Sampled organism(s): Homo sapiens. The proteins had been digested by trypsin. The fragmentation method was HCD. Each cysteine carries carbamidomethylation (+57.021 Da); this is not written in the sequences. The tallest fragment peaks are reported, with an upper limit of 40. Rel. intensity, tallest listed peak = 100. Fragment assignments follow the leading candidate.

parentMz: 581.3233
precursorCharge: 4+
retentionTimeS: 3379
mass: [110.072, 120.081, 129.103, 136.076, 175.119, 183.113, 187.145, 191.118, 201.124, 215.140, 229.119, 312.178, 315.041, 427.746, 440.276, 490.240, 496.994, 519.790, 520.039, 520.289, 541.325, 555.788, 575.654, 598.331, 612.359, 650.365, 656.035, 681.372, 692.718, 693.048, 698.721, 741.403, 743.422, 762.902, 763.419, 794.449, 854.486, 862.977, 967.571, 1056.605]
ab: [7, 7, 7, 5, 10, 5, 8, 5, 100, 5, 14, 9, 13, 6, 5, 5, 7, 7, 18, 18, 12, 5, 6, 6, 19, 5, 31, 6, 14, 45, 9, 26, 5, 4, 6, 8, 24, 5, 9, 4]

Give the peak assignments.
175.119  y1 +R
312.178  y2 +H
440.276  y3 +K
541.325  y4 +T
612.359  y5 +A
741.403  y6 +E
854.486  y7 +I
427.746  y7++
967.571  y8 +I
794.449  y13++
862.977  y14++ +H
575.654  y14+++
656.035  y17+++ +GAL
698.721  y18+++ +Q
229.119  b2 +DI
201.124  a2
110.072  Imm-H
136.076  Imm-Y

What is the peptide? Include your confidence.
DIQGALHSYKEIIIEATKHR
ID confidence: 99%
Alternative assignments: n/a

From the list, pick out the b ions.
b2.

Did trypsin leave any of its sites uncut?
The sequence shows 2: after K10 and K18.

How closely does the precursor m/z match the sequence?
A theoretical m/z of 581.3196 puts the error at +6.4 ppm.

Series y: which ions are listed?
y1, y2, y3, y4, y5, y6, y7, y8, y13, y14, y17 and y18.